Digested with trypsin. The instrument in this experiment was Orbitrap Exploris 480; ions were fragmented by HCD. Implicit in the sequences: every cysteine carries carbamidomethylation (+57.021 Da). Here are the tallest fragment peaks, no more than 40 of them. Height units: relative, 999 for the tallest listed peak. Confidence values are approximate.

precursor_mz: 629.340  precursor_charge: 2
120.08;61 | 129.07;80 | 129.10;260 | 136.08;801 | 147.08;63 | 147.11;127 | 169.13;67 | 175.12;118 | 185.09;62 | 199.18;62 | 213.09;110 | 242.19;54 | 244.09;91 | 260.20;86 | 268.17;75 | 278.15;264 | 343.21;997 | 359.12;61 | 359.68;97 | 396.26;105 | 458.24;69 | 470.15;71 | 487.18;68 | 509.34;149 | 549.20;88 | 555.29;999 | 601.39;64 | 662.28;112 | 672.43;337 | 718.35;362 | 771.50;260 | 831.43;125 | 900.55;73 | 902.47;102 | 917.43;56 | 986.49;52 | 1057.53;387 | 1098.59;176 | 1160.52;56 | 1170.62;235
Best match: AGDNEVAELVIK - 0.99
Modified residues: none; Monoisotopic mass: 1256.6612 Da; Share of listed intensity explained: 21%; Neutral mass: 1256.665 Da; Order taken from the database: A1-G2, E8-V10
Fragment ions:
ion	m/z
y1	147.11
y2	260.20
y5	601.39
y6	672.43
y7	771.50
y8	900.55
b2	129.07
b3	244.09
b5	487.18
y1-H2O	129.10
y2-H2O	242.19
b5-NH3	470.15
Likely also present: SSDCVLKPVAIYPDPAR (3+, m/z 629.99): y1 175.12, y3 343.21, y4 458.24, b5 549.20, y5 555.29, b6 662.28, y6 718.35, y7 831.43, y8 902.47, b9 986.49, b10 1057.53, y10 1098.59, b11 1170.62